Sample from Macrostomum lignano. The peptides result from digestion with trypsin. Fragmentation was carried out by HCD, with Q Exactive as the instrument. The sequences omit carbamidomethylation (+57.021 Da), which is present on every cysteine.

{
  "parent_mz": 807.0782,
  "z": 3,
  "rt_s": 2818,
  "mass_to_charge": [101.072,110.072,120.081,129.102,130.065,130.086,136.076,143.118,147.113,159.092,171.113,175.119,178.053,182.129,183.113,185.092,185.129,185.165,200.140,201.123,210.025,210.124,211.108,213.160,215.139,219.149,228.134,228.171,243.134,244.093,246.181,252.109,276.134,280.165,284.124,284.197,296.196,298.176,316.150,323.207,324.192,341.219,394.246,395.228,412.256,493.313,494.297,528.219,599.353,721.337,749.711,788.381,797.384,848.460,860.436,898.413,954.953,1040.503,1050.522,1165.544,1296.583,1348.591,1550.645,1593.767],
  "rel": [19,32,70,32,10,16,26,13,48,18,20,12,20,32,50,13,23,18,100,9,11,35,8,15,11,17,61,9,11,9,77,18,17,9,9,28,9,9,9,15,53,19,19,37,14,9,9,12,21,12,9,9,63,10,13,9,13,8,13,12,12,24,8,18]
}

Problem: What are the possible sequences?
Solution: QVIAVLSDPSLMDSDRYPADVK
Confidence in the match: 99%
Other contenders: -

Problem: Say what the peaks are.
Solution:
200.140,a2+
246.181,y2+
797.384,y14++
228.134,b2+
324.192,b3-NH3+
183.113,internal-LS-H2O
147.113,y1+
395.228,b4-NH3+
210.124,b2-H2O+
129.102,y1-H2O+
284.197,internal-VIA
136.076,immonium Y
185.129,internal-IA
171.113,internal-AV
101.072,a1+
394.246,b4-H2O+
341.219,b3+
185.165,internal-VI-CO
1593.767,y14+
130.086,y1-NH3+
323.207,b3-H2O+
213.160,internal-VI
412.256,b4+
185.092,internal-PS
954.953,y17++
143.118,internal-AV-CO
1050.522,y9+
1165.544,y10+
1296.583,y11+
848.460,y7+
898.413,y16++
201.123,internal-LS
228.171,y2-H2O+
284.124,internal-PAD
298.176,internal-PSL
493.313,b5-H2O+
280.165,internal-PSL-H2O
316.150,internal-LSD
494.297,b5-NH3+
788.381,y14-H2O++
211.108,b2-NH3+

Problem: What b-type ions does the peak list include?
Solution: b2, b3 and b4.

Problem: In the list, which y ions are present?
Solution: y1, y2, y7, y9, y10, y11, y14, y16 and y17.

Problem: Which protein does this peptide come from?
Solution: alanine transaminase (A0A1I8ICK6), residues 588 to 609; number of other genes with the same peptide: 4.